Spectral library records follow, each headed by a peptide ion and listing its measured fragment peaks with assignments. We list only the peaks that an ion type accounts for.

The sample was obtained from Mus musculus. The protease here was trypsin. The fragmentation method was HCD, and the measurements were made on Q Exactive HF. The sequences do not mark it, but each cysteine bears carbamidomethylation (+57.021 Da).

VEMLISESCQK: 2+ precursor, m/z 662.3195
147.113 171 = y1
201.124 443 = a2
217.137 214 = int ML-CO
229.119 999 = b2
245.132 117 = int ML
360.159 491 = b3
374.175 141 = int EML
473.243 179 = b4
522.234 217 = y4
651.277 152 = y5
738.309 864 = y6
851.394 755 = y7
964.478 312 = y8
1095.523 353 = y9
Confidence: secure

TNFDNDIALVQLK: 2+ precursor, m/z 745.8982
147.113 245 = y1
188.103 104 = a2
198.088 108 = b2-H2O
199.072 131 = b2-NH3
216.098 999 = b2
228.135 125 = int VQ
230.077 48 = int DN
234.124 91 = int NF-CO
235.109 52 = int FD-CO
242.150 63 = int QL
260.197 223 = y2
262.118 78 = int NF
263.103 118 = int FD
341.219 120 = int LVQ
345.105 79 = int DND
346.141 100 = b3-NH3
363.166 108 = b3
370.246 203 = y3-H2O
371.229 218 = y3-NH3
377.146 47 = int NFD
388.256 366 = y3
412.255 69 = int ALVQ
413.239 64 = int DIAL
414.198 53 = int NDIA
461.166 80 = b4-NH3
478.194 47 = b4
487.324 416 = y4
492.173 91 = int FDND
600.408 377 = y5
671.446 723 = y6
690.237 124 = b6-NH3
707.261 66 = b6
784.529 318 = y7
874.363 52 = b8-NH3
899.557 147 = y8
1013.601 299 = y9
1111.595 47 = y10-NH3
1128.628 406 = y10
1275.690 294 = y11
Confidence: secure

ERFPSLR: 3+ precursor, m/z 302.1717
158.093 175 = y1-NH3
173.128 181 = int SL-CO
175.119 649 = y1
183.113 44 = int SL-H2O
201.123 53 = int SL
208.108 51 = b3-H2O²⁺
236.648 96 = y4²⁺
268.141 995 = b2-H2O
269.124 414 = b2-NH3
271.176 80 = y2-NH3
286.151 709 = b2
288.203 555 = y2
357.224 93 = y3-H2O
375.235 999 = y3
379.227 41 = y6-H2O²⁺
405.224 216 = a3
415.209 786 = b3-H2O
433.220 465 = b3
454.278 140 = y4-H2O
472.288 195 = y4
Confidence: secure